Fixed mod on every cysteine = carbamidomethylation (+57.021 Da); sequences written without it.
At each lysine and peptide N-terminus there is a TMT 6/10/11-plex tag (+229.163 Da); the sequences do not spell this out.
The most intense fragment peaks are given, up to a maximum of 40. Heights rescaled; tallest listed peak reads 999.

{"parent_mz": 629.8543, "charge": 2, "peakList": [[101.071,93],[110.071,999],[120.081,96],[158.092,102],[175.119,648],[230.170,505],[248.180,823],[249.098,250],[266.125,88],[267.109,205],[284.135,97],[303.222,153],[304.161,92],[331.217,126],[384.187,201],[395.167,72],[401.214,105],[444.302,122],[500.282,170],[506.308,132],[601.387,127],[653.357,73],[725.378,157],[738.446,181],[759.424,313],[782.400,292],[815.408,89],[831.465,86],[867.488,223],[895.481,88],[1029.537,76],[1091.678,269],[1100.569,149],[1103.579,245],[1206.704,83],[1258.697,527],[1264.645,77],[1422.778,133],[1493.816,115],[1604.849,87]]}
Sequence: TIWEVPER, probability 99%
Intensity explained: 37%; Bonds covered: 6 of 7; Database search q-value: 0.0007; From protein: Mitogen-activated protein kinase 14 (MAPK14, Q16539); Position in protein: 16-23; Organism: Homo sapiens; Precursor neutral mass: 1257.694 Da; Residues the ladder does not order: W3-E4
Peak labels: 158.092 is y1-NH3, 175.119 is y1, 230.170 is whole tag, 303.222 is a1, 304.161 is y2, 331.217 is b1, 384.187 is y3-NH3, 401.214 is y3, 444.302 is b2, 500.282 is y4, 759.424 is b4, 815.408 is y6, 1258.697 is precursor

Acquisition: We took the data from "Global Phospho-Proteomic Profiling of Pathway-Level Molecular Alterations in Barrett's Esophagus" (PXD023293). The sample was sourced from Homo sapiens. Recorded for this sample: material: esophageal biopsy; multiplexed: Barrett's esophagus, paired adjacent normal and non-Barrett's control biopsies. Proteolysis: trypsin. Instrument for these spectra: Q Exactive HF-X. Fragment peaks have been charge-reduced to 1+ wherever their charge could be determined.